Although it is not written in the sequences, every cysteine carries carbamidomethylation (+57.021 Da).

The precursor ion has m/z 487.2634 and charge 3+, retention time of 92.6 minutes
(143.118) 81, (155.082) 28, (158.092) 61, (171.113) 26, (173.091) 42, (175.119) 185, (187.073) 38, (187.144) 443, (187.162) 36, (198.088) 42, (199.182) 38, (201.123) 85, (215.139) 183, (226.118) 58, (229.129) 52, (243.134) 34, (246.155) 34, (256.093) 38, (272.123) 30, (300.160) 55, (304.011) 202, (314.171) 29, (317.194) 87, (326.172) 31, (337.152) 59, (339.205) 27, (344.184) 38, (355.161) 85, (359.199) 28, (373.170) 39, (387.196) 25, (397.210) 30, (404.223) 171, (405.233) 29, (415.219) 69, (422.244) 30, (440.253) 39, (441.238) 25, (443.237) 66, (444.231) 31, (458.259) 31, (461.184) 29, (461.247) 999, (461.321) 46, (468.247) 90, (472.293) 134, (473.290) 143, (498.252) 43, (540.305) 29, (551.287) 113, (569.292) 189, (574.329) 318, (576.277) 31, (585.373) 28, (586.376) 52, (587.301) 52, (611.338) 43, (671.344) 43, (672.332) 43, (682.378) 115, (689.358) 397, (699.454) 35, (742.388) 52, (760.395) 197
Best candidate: TLEAATIADLGSAAR [firm]
Theoretical neutral mass: 1458.7678 Da
Precursor error: +0.4 ppm
Explained intensity: 72%
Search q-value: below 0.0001
Source protein: Chaperonin GroEL (groEL, A0AAI8QI73)
Residues: 307-321
Fragment assignments: 461.247 y5, 187.144 a2, 689.358 y7, 574.329 y6, 760.395 y8, 569.292 b6-H2O, 175.119 y1, 215.139 b2, 404.223 y4, 682.378 b7-H2O, 468.247 b5-H2O, 317.194 y3, 143.118 LG-CO internal, 415.219 b4, 443.237 y5-H2O, 158.092 y1-NH3, 229.129 y2-NH3, 587.301 b6, 742.388 y8-H2O, 672.332 y7-NH3, 671.344 y7-H2O, 173.091 AT internal, 373.170 EAAT internal, 344.184 b3, 187.073 AD internal, 243.134 LE internal, 246.155 y2, 326.172 b3-H2O, 397.210 b4-H2O, 272.123 EAA internal, 314.171 LEA internal, 155.082 AT-H2O internal, 171.113 LG internal, 387.196 y4-NH3

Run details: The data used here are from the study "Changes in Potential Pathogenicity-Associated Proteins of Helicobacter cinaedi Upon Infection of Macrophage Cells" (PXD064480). The sample analysed here came from Helicobacter cinaedi CCUG 18818 = ATCC BAA-847. Experimental condition: strain: ATCC BAA-847. The digesting enzyme was trypsin. Measurements were performed with Q Exactive HF as the instrument.